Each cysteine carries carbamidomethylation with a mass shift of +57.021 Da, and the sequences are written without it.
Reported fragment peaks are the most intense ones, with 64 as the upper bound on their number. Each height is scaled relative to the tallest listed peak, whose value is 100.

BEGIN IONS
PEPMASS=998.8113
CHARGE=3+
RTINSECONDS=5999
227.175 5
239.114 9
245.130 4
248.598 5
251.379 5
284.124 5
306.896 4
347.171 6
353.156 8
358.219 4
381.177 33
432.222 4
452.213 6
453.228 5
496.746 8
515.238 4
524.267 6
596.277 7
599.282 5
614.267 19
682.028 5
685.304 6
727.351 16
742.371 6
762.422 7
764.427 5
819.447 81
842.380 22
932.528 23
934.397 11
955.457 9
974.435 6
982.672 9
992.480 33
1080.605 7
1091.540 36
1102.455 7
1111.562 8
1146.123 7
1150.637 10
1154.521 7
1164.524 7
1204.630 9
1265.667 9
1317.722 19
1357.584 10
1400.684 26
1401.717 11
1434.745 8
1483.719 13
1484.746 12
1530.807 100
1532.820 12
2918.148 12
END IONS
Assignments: 762.422: y7, 819.447: y8, 932.528: y9, 1150.637: y11, 1265.667: y12, 1530.807: y15, 227.175: b2, 358.219: b3, 955.457: b10-18, 284.124: internal-PAD, 381.177: internal-PPAD, 452.213: internal-PPADA, 599.282: internal-PPADAF
Candidates, best first:
1. IIMVGDGATDMEACPPADAFIGFGGNVIR (0.90)
Cleavages seen: 8 of 28
Stretches of unproven order: V4-C14, P15-A17, A19-F20, F23-R29

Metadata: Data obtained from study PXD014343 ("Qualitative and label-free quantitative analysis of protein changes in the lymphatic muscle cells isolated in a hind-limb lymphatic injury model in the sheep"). Derived from Ovis aries. The sample: material: primary lymphatic muscle cells (cultured); medium: DMEM high glucose with 10% fetal bovine serum; pooling: cells pooled from three sheep by leg of origin. Protease for the digest: trypsin. Instrument for these spectra: Q Exactive.